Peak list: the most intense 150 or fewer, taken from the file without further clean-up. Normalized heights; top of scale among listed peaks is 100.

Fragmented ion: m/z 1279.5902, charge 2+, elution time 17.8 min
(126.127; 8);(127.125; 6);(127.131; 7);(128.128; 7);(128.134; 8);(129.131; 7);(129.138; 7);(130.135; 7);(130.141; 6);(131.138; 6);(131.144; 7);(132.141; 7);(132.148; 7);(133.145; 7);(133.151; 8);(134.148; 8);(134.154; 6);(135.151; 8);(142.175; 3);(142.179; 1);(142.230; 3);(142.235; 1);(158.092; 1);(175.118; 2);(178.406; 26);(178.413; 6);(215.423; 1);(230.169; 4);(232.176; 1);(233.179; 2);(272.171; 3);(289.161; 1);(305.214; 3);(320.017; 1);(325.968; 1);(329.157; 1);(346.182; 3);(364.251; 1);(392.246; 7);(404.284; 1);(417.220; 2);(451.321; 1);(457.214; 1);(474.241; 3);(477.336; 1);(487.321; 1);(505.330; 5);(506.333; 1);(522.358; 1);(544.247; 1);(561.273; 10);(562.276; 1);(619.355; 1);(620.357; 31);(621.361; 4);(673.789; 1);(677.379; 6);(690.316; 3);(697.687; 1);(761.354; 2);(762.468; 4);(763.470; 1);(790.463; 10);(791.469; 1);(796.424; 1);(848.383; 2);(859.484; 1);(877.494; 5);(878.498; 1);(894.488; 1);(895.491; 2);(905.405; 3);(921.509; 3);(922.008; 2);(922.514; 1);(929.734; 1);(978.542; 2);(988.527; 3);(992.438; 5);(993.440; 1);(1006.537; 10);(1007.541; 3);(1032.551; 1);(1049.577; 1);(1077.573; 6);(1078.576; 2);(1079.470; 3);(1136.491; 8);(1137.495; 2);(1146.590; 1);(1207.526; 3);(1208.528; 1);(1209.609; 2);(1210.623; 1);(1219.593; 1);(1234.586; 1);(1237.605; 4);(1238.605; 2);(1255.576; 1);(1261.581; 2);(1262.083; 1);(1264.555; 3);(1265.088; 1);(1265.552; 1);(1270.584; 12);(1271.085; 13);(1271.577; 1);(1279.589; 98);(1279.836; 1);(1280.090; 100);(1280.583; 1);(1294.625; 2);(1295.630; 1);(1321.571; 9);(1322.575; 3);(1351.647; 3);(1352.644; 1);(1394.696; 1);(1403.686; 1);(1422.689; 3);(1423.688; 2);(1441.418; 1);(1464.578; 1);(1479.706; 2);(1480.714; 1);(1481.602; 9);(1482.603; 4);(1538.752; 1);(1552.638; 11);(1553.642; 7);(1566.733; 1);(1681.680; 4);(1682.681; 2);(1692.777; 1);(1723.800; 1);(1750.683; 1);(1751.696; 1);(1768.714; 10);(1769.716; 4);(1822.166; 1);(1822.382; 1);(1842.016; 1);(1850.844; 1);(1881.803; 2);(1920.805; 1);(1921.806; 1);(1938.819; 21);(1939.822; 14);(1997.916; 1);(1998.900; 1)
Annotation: y1+ at 175.12; y3+ at 289.16; y4+ at 346.18; y5+ at 417.22; y6+ at 474.24; y7+ at 561.27; y8+ at 690.32; y9+ at 761.35; y10+ at 848.38; y11+ at 905.41; y12+ at 992.44; y13+ at 1079.47; y14+ at 1136.49; y15+ at 1207.53; y16+ at 1264.56; y17+ at 1321.57; y18+ at 1481.60; y19+ at 1552.64; y20+ at 1681.68; y21+ at 1768.71; y22+ at 1881.80; y23+ at 1938.82; b1+ at 392.25; b2+ at 505.33; b3+ at 620.36; b4+ at 677.38; b5+ at 790.46; b6+ at 877.49; b7+ at 1006.54; b8+ at 1077.57; b9+ at 1237.61; b10+ at 1294.63; b11+ at 1351.65; b12+ at 1422.69; b13+ at 1479.71; b14+ at 1566.73; b19+ at 1997.92; y1-NH3+ at 158.09; y4-NH3+ at 329.16; y6-NH3+ at 457.21; y7-NH3+ at 544.25; y18-NH3+ at 1464.58; y21-NH3+ at 1751.70; y23-H2O+ at 1920.81; b2-H2O+ at 487.32; b6-H2O+ at 859.48; b7-H2O+ at 988.53; b9-H2O+ at 1219.59; b16-H2O+ at 1692.78; b18-H2O+ at 1850.84; a1+ at 364.25; a2+ at 477.34; a5+ at 762.47; a7+ at 978.54; a8+ at 1049.58; a9+ at 1209.61; a12+ at 1394.70; a14+ at 1538.75; parent-H2O++ at 1270.58; parent++ at 1279.59; cleaved tag at 305.21; tag reporter at 126.13; tag reporter at 127.13; tag reporter at 127.13; tag reporter at 128.13; tag reporter at 128.13; tag reporter at 129.13; tag reporter at 129.14; tag reporter at 130.14; tag reporter at 130.14; tag reporter at 131.14; tag reporter at 131.14; tag reporter at 132.14; tag reporter at 132.15; tag reporter at 133.15; tag reporter at 133.15; tag reporter at 134.15; tag reporter at 134.15; tag reporter at 135.15; b2+ M+1 at 506.33; y7+ M+1 at 562.28; b3+ M+1 at 621.36; a5+ M+1 at 763.47; b5+ M+1 at 791.47; b6+ M+1 at 878.50; y12+ M+1 at 993.44; b7+ M+1 at 1007.54; b8+ M+1 at 1078.58; y14+ M+1 at 1137.50; y15+ M+1 at 1208.53; b9+ M+1 at 1238.61; y16+ M+1 at 1265.55; parent-H2O++ M+1 at 1271.09; parent-H2O++ M+2 at 1271.58; parent++ M+1 at 1280.09; parent++ M+2 at 1280.58; b10+ M+1 at 1295.63; y17+ M+1 at 1322.58; b11+ M+1 at 1352.64; b12+ M+1 at 1423.69; b13+ M+1 at 1480.71; y18+ M+1 at 1482.60; y19+ M+1 at 1553.64; y20+ M+1 at 1682.68; y21+ M+1 at 1769.72; y23-H2O+ M+1 at 1921.81; y23+ M+1 at 1939.82
Best match: [TMTpro]-SLDGLSEAC[Carbamidomethyl]GGAGSSGSAESGAGGGR (confident, 99%)
Precursor mass error: +0.9 ppm
Backbone bonds with an ion: 24 of 25
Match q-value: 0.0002
Protein match: BLOC-1-related complex subunit 6 (BORCS6, Q96GS4)
Protein positions: 168-193
Measured neutral mass: 2557.166 Da
Residues the ladder does not order: none

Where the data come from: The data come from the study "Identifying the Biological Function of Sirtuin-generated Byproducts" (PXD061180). The sample was sourced from Homo sapiens. Conditions of this sample: strain: HCT116; material: cell lysate; extract: soluble fraction after 48-58 °C heat gradient; multiplexed treatments: water control, O-acetyl-ADP-ribose, ADP-ribose, nicotinamide, NAD, AMP (1 mM each). Proteins were subjected to digestion with trypsin. Instrument: Orbitrap Fusion Lumos (fragmentation by HCD).